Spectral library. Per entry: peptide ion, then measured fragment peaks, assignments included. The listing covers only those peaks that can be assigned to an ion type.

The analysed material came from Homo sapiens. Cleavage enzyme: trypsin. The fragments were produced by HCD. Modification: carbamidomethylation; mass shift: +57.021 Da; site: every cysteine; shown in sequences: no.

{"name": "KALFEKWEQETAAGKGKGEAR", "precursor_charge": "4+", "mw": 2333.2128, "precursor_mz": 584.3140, "ions": [[736.382,100,"y20+++ iso1"],[580.307,84,"precursor-NH3++++ iso1"],[580.056,70,"precursor-NH3++++"],[617.339,65,"y6+"],[736.049,60,"y20+++"],[246.157,52,"y2+"],[712.370,49,"y19+++"],[809.906,42,"y15++ iso1"],[809.404,37,"y15++"],[523.294,35,"y11++"],[432.221,34,"y4+"],[674.675,33,"y18+++"],[587.815,30,"y12++"],[716.866,30,"y14++ iso1"],[716.362,29,"y14++"],[802.456,24,"y8+"],[651.843,21,"y13++"],[159.092,21,"imm. W"],[643.332,21,"y13-NH3++"],[625.653,16,"y17+++"],[186.124,16,"GK internal"],[707.362,16,"y14-H2O++"],[582.636,14,"y16+++"],[472.768,14,"y10++"],[437.249,14,"y9++"],[309.174,13,"y6++"],[401.732,13,"y8++"],[183.113,13,"b2-NH3+"],[200.140,12,"b2+"],[560.319,11,"y5+"],[120.081,11,"imm. F"],[589.339,11,"b5+"],[937.971,10,"y17++"],[579.810,10,"precursor-H2O++++"],[1045.583,10,"y11+"],[175.119,10,"y1+"],[313.226,9,"b3+"],[717.433,8,"b6+"],[944.519,7,"y10+"],[277.119,7,"FE internal"],[745.430,7,"y7+"],[460.291,7,"b4+"],[642.839,7,"y13-H2O++"],[1011.508,7,"y18++"],[572.305,7,"b5-NH3+"]]}
Estimated confidence: 0.99

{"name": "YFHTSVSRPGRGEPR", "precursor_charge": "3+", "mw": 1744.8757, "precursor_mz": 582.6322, "ions": [[272.171,100,"y2+"],[479.254,46,"y13+++"],[737.861,43,"b13++"],[110.071,35,"imm. H"],[649.848,27,"y12++"],[576.960,25,"precursor-NH3+++"],[283.143,23,"a2+"],[136.075,22,"imm. Y"],[718.378,17,"y13++"],[528.277,16,"y14+++"],[641.336,16,"y12-NH3++"],[576.628,15,"precursor-H2O+++"],[448.197,14,"b3+"],[120.081,14,"imm. F"],[599.324,12,"y11++"],[175.118,11,"y1+"],[709.867,10,"y13-NH3++"],[239.113,8,"HT internal"],[590.812,6,"y11-NH3++"],[157.108,5,"y1-H2O+"],[640.841,5,"y12-H2O++"],[384.708,5,"y7++"],[430.186,4,"b3-H2O+"],[729.353,4,"b13-NH3++"],[285.134,4,"FH internal"],[709.372,4,"y13-H2O++"],[728.856,3,"b13-H2O++"],[112.087,3,"imm. R-NH3"],[255.145,3,"y2-NH3+"],[311.138,3,"b2+"],[254.160,2,"y2-H2O+"],[549.244,2,"b4+"],[555.809,2,"y10++"],[673.342,2,"b12++"],[791.911,2,"y14++"],[458.235,2,"y4+"],[590.320,2,"y11-H2O++"]]}
Estimated confidence: 0.99

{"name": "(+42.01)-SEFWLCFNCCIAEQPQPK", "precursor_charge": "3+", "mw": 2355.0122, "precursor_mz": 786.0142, "ions": [[120.081,100,"imm. F"],[797.418,66,"y7+"],[241.082,57,"b2-H2O+"],[406.160,51,"b3+"],[244.166,50,"y2+"],[469.276,43,"y4+"],[592.240,30,"b4+"],[259.092,26,"b2+"],[159.091,25,"imm. W"],[910.490,23,"y8+"],[102.055,23,"a1+"],[726.373,22,"y6+"],[226.118,17,"QP internal"],[133.043,16,"imm. C(cam)"],[580.308,10,"y5-NH3+"],[274.122,10,"LC internal"],[422.145,8,"CFN internal"],[597.332,7,"y5+"],[130.050,7,"b1+"],[101.071,7,"imm. Q"],[1344.611,6,"y11+"],[147.112,6,"y1+"],[1231.562,6,"y10+ iso1"],[129.102,6,"y1-H2O+"],[1230.551,6,"y10+"],[1491.678,6,"y12+"],[893.477,6,"y8-NH3+"],[226.156,6,"y2-H2O+"],[705.327,5,"b5+"]]}
Estimated confidence: 0.99